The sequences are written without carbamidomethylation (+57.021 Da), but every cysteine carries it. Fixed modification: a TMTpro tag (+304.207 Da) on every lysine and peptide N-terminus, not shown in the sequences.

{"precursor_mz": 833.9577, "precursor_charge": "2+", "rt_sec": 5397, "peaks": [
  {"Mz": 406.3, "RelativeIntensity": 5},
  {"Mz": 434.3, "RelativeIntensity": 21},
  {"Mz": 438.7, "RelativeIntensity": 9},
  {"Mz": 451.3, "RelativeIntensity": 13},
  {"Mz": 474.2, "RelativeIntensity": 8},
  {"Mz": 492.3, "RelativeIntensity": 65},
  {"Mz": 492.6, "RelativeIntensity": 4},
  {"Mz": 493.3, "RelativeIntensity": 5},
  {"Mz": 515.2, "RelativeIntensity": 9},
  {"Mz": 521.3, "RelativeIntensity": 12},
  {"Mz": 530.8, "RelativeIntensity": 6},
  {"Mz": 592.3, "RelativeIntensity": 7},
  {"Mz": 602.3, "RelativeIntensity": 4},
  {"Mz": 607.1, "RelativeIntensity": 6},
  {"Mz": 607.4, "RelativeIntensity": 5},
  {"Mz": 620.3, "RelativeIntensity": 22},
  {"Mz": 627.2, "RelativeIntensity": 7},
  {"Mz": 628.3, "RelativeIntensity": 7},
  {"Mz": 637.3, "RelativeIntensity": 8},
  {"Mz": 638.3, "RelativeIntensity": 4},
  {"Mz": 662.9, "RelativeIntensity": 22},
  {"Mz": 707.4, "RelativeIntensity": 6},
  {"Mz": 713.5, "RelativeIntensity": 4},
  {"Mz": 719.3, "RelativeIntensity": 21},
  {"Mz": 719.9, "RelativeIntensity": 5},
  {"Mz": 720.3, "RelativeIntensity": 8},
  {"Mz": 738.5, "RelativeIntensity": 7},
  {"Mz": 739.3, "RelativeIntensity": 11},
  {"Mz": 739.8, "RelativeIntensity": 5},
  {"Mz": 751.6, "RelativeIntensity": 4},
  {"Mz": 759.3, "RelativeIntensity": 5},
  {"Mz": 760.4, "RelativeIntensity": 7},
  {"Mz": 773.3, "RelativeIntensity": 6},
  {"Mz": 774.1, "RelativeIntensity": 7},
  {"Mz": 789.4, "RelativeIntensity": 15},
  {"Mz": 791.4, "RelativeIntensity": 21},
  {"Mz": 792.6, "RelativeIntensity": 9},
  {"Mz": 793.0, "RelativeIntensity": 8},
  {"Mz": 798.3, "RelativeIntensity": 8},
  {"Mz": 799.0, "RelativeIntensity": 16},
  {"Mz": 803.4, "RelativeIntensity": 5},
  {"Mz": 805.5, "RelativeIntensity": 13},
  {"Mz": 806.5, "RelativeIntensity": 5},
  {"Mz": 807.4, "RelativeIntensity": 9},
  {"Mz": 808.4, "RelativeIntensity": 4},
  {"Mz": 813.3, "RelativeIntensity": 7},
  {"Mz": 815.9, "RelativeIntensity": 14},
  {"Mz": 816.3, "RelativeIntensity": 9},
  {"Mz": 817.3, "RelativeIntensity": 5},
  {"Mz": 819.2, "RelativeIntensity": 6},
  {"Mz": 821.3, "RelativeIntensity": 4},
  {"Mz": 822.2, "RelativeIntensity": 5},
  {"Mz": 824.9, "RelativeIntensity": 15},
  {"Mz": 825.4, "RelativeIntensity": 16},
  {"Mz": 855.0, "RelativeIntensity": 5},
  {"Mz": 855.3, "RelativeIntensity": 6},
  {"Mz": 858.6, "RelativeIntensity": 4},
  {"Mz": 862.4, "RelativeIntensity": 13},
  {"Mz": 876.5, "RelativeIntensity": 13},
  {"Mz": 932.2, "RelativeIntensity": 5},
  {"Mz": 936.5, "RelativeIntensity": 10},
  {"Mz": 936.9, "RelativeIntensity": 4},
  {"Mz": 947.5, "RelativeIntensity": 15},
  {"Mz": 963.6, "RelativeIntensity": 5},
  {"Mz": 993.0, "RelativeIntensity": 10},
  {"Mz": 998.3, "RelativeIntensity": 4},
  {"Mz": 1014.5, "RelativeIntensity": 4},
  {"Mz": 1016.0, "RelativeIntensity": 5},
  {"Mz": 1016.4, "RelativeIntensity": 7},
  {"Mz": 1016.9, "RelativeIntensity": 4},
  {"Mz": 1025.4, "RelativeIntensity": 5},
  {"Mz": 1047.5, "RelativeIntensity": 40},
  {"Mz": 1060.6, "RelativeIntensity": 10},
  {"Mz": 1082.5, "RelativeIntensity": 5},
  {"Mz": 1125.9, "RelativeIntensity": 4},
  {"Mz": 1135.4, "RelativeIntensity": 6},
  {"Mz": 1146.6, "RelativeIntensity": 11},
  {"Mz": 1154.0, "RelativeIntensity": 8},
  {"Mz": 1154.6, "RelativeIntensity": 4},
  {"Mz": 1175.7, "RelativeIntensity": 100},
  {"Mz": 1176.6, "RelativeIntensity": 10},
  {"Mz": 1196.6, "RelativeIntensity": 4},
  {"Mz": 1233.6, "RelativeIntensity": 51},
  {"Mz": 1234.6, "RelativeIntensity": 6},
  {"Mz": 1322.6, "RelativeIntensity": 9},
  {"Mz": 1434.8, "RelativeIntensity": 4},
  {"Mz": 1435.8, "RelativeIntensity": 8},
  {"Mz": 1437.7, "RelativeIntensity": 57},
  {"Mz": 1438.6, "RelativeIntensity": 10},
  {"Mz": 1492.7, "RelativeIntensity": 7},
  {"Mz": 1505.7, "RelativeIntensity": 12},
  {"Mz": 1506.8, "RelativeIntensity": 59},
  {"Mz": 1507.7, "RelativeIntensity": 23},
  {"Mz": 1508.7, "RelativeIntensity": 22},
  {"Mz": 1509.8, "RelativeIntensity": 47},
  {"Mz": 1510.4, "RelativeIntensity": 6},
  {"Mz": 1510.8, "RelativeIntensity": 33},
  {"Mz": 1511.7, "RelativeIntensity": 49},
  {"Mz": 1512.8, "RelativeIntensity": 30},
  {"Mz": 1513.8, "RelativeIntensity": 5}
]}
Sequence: ESVGQAALDFLGR
Confidence: 0.99
Modified residues: only the fixed ones
Bonds covered: 11 of 12
Source protein: Transcriptional regulator, TetR family (KY5_5070c, A0A291QEV0)
Location: 24-36
Organism: Streptomyces formicae
Fragment annotation: 492.3: y4, 607.4: y5, 791.4: y7, 862.4: y8, 1047.5: y10, 1146.6: y11, 1233.6: y12, 434.3: b1, 521.3: b2, 620.3: b3, 805.5: b5, 876.5: b6, 947.5: b7, 1060.6: b8, 1175.7: b9, 1322.6: b10, 1435.8: b11, 1492.7: b12, 474.2: y4-H2O, 773.3: y7-H2O, 602.3: b3-H2O, 406.3: a1, 592.3: a3, 824.9: precursor-H2O++, 806.5: b5 13C, 1176.6: b9 13C, 1234.6: y12 13C

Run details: Sampled organism(s): Streptomyces formicae. Experimental condition: material: whole-cell biomass; medium: SFM agar; time: 5 days growth. Proteins were subjected to digestion with trypsin. The instrument in this experiment was Orbitrap Eclipse; ions were fragmented by CID. Fragments were measured at unit resolution, so match them within 0.5 m/z.